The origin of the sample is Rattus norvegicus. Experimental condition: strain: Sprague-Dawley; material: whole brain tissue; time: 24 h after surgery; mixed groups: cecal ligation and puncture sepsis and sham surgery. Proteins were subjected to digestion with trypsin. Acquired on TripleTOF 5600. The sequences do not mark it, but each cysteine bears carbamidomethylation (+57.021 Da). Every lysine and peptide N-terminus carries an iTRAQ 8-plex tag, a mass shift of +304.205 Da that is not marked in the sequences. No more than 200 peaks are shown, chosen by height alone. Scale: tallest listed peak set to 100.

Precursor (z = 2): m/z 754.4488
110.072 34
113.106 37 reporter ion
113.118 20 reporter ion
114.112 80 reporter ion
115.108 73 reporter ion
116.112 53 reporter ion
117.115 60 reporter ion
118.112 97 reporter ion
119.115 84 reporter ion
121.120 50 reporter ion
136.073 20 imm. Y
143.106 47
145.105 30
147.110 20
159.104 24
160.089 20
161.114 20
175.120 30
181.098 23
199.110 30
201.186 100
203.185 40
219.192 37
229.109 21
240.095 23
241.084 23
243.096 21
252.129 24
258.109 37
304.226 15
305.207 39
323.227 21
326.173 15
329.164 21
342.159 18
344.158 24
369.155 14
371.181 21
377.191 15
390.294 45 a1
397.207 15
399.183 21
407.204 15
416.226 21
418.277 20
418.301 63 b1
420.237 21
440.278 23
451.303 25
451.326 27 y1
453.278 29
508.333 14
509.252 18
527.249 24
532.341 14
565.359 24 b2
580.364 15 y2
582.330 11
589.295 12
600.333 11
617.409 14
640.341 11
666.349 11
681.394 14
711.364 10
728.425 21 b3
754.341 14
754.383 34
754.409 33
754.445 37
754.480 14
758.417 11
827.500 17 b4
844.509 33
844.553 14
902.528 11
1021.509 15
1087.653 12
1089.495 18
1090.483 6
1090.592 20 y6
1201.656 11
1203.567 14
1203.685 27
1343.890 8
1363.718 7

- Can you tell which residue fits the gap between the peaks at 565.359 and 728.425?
  The peaks are 163.066 apart, matching tyrosine (Y) with residue mass 163.063.

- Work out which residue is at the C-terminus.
  K, lysine.

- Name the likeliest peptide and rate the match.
  IFYVTEK (95%)

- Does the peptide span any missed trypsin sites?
  There are none.

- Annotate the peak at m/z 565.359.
  m/z 565.359 = b2; the first 2 residues (IF), charge 1+.

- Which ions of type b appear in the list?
  b1, b2, b3 and b4.